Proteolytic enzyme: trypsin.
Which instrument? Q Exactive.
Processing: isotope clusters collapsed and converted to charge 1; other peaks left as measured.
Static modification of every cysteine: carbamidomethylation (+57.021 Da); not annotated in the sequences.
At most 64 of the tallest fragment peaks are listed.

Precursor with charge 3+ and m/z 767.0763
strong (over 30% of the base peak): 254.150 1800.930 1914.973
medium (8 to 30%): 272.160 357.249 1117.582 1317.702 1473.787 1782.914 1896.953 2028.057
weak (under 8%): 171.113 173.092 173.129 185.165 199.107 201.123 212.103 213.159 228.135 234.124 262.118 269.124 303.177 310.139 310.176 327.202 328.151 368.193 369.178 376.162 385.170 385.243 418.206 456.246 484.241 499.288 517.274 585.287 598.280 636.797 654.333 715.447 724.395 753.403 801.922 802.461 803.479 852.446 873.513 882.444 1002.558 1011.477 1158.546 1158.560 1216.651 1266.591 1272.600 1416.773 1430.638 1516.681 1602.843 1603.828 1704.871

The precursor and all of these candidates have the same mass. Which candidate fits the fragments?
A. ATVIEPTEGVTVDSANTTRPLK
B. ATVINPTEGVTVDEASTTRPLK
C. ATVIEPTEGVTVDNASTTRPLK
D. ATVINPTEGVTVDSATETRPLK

B
Matching the b and y ions to the spectrum gives 7 for A, 19 for B, 8 for C and 17 for D.

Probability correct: 99%
Matched peaks: 357.249 y3, 715.447 y6, 873.513 y8, 1002.558 y9, 1117.582 y10, 1216.651 y11, 1317.702 y12, 1416.773 y13, 1473.787 y14, 1602.843 y15, 801.922 y15++, 852.446 y16++, 1800.930 y17, 1914.973 y18, 2028.057 y19, 173.092 b2, 272.160 b3, 385.243 b4, 499.288 b5, 1782.914 y17-H2O, 1896.953 y18-H2O, 254.150 b3-H2O, 171.113 internal-PT-CO, 173.129 internal-TV-CO, 185.165 internal-VI-CO, 199.107 internal-PT, 201.123 internal-TV, 212.103 internal-NP, 213.159 internal-VI, 228.135 internal-IN, 310.139 internal-PTE-H2O, 327.202 internal-VIN, 328.151 internal-PTE, 385.170 internal-PTEG, 484.241 internal-PTEGV, 585.287 internal-PTEGVT